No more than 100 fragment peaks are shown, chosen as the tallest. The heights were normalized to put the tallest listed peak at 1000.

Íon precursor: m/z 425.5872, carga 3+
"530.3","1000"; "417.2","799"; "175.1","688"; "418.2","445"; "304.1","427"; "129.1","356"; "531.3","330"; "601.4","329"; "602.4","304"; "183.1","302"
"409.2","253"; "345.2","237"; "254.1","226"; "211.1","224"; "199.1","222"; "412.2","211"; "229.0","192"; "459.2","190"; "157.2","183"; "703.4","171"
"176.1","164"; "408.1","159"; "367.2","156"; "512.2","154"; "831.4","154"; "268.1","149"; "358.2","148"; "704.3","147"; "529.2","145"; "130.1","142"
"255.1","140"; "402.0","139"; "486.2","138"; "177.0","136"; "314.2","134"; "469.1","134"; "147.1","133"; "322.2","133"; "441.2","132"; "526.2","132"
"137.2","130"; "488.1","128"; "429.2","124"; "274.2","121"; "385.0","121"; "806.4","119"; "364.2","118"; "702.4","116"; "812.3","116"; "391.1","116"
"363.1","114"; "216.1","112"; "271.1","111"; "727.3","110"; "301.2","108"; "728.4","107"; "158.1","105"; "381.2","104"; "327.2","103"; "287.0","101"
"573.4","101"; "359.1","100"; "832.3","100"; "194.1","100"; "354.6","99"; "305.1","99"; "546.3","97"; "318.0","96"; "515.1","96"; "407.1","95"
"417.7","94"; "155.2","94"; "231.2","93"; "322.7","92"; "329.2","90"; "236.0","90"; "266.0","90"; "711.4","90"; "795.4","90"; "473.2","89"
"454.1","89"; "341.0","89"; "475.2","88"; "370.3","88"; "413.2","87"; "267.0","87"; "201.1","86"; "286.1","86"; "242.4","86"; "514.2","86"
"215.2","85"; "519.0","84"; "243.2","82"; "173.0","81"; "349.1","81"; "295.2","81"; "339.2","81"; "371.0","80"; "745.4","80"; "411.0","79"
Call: SKPIFTALIER
Estimated probability: 0.99
Could also be: -
PTMs: none
Elemental formula: C59H99N15O16
Precursor error: +0.3 ppm
Cleavages seen: 7 of 10
From protein: Phosphonate ABC transporter, periplasmic phosphonate-binding protein (Tery_0366, Q119I9)
Residues: 204-214
Protein's organism: Trichodesmium erythraeum
Precursor neutral mass: 1273.740 Da
Explained peaks: {"y1": 175.1, "b2-NH3": 199.1, "b2": 216.1, "y2-H2O": 286.1, "b3-H2O": 295.2, "y5++": 301.2, "y2": 304.1, "y3": 417.2, "y4": 530.3, "y4 isotope": 531.3, "b5": 573.4, "y5": 601.4, "y6": 702.4, "b7": 745.4}

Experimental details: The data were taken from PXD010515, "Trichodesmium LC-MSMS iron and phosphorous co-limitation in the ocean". Organism: Trichodesmium erythraeum IMS101. Recorded for this sample: strain: IMS101. enzyme=trypsin. The data come from Orbitrap Fusion. Fragments were measured at unit resolution, so match them within 0.5 m/z.